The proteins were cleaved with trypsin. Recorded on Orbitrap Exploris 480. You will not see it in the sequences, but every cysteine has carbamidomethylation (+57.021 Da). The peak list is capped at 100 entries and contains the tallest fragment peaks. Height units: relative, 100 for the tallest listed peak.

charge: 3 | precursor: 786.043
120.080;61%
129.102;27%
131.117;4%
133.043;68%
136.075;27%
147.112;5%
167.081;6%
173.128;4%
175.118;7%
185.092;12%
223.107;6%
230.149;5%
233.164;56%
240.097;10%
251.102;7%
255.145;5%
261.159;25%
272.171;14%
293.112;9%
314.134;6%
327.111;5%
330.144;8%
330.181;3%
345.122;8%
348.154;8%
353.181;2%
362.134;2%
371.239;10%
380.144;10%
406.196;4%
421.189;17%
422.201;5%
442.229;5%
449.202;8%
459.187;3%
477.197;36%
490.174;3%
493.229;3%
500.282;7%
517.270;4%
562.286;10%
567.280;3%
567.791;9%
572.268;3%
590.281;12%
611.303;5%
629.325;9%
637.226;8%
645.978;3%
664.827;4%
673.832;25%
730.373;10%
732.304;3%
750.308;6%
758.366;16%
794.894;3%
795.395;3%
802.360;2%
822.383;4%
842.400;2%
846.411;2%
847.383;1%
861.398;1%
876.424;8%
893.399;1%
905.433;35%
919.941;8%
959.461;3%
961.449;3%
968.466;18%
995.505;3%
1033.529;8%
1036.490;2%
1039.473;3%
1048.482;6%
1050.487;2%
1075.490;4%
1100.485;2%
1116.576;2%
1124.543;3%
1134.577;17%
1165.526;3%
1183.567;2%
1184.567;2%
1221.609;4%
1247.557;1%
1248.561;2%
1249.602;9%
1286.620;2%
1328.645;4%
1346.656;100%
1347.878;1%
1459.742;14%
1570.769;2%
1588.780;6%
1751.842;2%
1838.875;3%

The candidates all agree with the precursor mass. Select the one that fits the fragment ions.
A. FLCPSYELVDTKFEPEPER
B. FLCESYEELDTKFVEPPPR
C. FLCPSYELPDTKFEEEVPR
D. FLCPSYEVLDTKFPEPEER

Selected: C, FLCPSYELPDTKFEEEVPR. For the b and y ions, the match counts are 15 for A, 6 for B, 26 for C and 13 for D.

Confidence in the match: very high, 99%
Labelled peaks:
175.118  y(1)+
272.171  y(2)+
371.239  y(3)+
500.282  y(4)+
629.325  y(5)+
758.366  y(6)+
905.433  y(7)+
1033.529  y(8)+
517.270  y(8)++
1134.577  y(9)+
567.791  y(9)++
1249.602  y(10)+
1346.656  y(11)+
673.832  y(11)++
1459.742  y(12)+
730.373  y(12)++
1588.780  y(13)+
794.894  y(13)++
1751.842  y(14)+
876.424  y(14)++
1838.875  y(15)+
919.941  y(15)++
968.466  y(16)++
645.978  y(16)+++
1048.482  y(17)++
261.159  b(2)+
421.189  b(3)+
255.145  y(2)-NH3+
1116.576  y(9)-H2O+
1328.645  y(11)-H2O+
664.827  y(11)-H2O++
1570.769  y(13)-H2O+
959.461  y(16)-H2O++
1039.473  y(17)-H2O++
233.164  a(2)+
167.081  int PS-H2O
185.092  int PS
223.107  int SY-CO
230.149  int TK
251.102  int SY
293.112  int YE
314.134  int PDT
327.111  int CPS-H2O
330.144  int PSY-H2O
345.122  int CPS
348.154  int PSY
362.134  int SYE-H2O
380.144  int SYE
406.196  int YEL
442.229  int PDTK
477.197  int PSYE
493.229  int SYEL
590.281  int PSYEL
120.080  immonium F
133.043  immonium C(cam)
136.075  immonium Y
795.395  y(13)++ M+1